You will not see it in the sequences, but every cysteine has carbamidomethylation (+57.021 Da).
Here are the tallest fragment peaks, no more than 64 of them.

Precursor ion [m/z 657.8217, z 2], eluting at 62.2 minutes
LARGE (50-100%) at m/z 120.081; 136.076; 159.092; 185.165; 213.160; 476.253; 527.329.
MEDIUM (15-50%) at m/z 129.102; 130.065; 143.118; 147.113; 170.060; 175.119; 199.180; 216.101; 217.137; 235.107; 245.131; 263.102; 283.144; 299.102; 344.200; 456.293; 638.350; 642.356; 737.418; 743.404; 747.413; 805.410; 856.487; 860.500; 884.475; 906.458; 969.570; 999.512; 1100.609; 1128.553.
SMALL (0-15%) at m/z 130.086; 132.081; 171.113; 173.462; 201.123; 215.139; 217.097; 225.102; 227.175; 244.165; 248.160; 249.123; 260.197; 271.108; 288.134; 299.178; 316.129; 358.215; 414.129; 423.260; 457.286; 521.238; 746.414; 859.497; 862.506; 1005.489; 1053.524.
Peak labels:
147.11  y1 +K
260.20  y2 +L
423.26  y3 +Y
999.51  y8
1128.55  y9 +E
316.13  b2 +WE
129.10  y1-18
130.09  y1-17
288.13  a2
120.08  F immonium
136.08  Y immonium
159.09  W immonium
Putative peptide: WEDNFLSYLK
Probability: 98%
Next best: none in contention
Modifications: none
Molecular formula: C63H87N13O18
Mass error: -0.3 ppm
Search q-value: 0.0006
Measured neutral mass: 1313.629 Da
Order not fixed by the main ion series: D3-S7
Apparently also in the isolation window: LVMLLTDAPAIR (2+), giving y1 175.12, b2 213.16, b3 344.20, y4 456.29, b4 457.29, y5 527.33, y6 642.36, y7 743.40, y8 856.49, y9 969.57, y10 1100.61

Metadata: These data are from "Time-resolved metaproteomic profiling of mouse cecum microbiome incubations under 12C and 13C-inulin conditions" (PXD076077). Proteolysis was carried out with trypsin. Tandem mass spectra were obtained on Orbitrap Fusion by means of HCD fragmentation.